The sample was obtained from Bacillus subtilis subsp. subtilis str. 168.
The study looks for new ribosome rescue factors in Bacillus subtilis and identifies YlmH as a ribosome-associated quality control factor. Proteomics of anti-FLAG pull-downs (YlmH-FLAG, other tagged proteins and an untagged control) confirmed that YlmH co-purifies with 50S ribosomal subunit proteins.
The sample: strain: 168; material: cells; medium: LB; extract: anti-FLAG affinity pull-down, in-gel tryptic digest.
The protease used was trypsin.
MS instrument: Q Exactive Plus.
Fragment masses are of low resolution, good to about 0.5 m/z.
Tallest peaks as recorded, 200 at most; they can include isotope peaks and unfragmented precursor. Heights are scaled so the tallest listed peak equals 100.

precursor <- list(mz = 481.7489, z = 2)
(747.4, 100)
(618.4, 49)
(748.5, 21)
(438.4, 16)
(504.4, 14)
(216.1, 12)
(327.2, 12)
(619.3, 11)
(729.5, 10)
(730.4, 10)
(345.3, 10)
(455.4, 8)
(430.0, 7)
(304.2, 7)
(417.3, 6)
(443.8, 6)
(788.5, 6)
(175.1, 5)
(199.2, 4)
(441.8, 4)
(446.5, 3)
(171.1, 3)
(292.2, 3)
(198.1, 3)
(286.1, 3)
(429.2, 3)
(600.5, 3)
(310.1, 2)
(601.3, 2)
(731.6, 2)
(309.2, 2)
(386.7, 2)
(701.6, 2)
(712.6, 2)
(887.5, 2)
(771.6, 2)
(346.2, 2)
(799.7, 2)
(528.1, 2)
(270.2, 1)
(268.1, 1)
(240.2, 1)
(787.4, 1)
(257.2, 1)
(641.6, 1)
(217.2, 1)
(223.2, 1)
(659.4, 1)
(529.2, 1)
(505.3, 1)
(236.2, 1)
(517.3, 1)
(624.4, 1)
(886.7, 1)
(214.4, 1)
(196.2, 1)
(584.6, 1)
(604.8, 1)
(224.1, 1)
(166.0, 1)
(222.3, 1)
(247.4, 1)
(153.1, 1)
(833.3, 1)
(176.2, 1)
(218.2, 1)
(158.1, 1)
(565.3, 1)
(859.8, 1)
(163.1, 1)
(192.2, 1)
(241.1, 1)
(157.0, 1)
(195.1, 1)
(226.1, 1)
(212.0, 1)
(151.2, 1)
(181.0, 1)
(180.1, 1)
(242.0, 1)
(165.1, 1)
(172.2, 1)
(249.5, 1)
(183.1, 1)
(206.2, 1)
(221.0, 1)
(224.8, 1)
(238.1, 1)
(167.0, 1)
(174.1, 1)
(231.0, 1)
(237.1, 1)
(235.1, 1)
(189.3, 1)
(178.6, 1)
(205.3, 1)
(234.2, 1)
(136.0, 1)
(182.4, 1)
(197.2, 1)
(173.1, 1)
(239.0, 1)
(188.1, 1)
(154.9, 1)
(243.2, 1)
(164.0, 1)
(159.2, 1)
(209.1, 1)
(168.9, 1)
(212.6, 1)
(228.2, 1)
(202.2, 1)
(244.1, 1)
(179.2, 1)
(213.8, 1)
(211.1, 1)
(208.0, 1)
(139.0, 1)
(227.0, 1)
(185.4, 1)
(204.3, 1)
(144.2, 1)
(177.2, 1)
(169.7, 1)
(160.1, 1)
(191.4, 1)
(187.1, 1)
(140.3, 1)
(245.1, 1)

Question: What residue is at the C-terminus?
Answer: R (arginine).

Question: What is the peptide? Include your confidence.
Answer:
1. SKENSLER	99%

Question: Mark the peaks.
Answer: y1 (175.1) | y2 (304.2) | y3 (417.3) | y4 (504.4) | y5 (618.4) | y6 (747.4) | y7++ (438.4) | b2 (216.1) | b3 (345.3) | b7 (788.5) | y2-H2O (286.1) | y5-H2O (600.5) | y6-H2O (729.5) | b2-H2O (198.1) | b2-NH3 (199.2) | b3-H2O (327.2) | y4 iso1 (505.3) | y5 iso1 (619.3) | y6 iso1 (748.5)